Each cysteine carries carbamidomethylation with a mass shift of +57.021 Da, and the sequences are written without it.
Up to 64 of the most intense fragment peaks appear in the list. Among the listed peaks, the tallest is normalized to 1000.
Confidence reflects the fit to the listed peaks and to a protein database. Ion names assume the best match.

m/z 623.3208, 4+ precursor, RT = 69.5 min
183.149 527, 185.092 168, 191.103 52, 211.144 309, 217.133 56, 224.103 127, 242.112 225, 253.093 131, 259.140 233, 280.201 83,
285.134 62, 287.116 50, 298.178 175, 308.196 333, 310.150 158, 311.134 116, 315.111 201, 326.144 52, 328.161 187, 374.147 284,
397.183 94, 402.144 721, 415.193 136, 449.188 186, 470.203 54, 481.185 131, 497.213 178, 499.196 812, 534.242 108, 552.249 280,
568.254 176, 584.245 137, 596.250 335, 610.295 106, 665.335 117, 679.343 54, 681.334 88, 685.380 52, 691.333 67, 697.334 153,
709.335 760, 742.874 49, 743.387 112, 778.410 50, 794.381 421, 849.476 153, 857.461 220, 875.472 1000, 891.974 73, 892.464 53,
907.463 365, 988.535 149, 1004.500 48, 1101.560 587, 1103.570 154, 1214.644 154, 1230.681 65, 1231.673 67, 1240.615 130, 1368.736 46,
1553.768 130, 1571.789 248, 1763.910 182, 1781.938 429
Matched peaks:
m/z 191.103: y2 +TA
m/z 328.161: y3 +H
m/z 415.193: y4 +S
m/z 552.249: y5 +H
m/z 665.335: y6 +I
m/z 778.410: y7 +L
m/z 875.472: y8 +P
m/z 742.874: y13++
m/z 1571.789: y14 +S
m/z 1781.938: y16 +PI
m/z 185.092: b2 +SP
m/z 242.112: b3 +G
m/z 402.144: b4 +C
m/z 499.196: b5 +P
m/z 596.250: b6 +P
m/z 709.335: b7 +I
m/z 1103.570: b11
m/z 310.150: y3-H2O
m/z 397.183: y4-H2O
m/z 534.242: y5-H2O
m/z 857.461: y8-H2O
m/z 1553.768: y14-H2O
m/z 1763.910: y16-H2O
m/z 224.103: b3-H2O
m/z 481.185: b5-H2O
m/z 691.333: b7-H2O
m/z 374.147: a4
m/z 568.254: a6
m/z 681.334: a7
m/z 183.149: internal-PI-CO
m/z 211.144: internal-PI
m/z 253.093: internal-HD
m/z 285.134: internal-FH
m/z 298.178: internal-PIS
m/z 308.196: internal-PPI
m/z 315.111: internal-PGC
m/z 326.144: internal-SHT
m/z 497.213: internal-PFHD
m/z 610.295: internal-PFHDI
m/z 685.380: internal-PLIHSH
Peptide: SPGCPPIPISPFHDIPLIHSHTA
P(correct): 0.99
Monoisotopic mass: 2489.2526 Da; Error: +0.6 ppm; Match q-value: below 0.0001; Organism: Sordaria macrospora; Precursor neutral mass: 2489.254 Da; Cleavage: one end was not made by the enzyme

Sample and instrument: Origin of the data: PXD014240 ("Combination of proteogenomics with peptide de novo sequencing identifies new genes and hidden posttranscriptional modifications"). The sample was taken from Sordaria macrospora. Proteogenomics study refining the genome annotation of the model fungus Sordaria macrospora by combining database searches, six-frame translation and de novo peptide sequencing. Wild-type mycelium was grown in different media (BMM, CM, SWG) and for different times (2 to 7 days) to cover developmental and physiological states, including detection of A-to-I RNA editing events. Conditions of this sample: strain: R19027 (wild type); genotype: wild type; genome: PRJNA391581; material: mycelium; time: 7 days; medium: BMM liquid medium; method: trypsin digestion, pH 8. The peptides result from digestion with trypsin.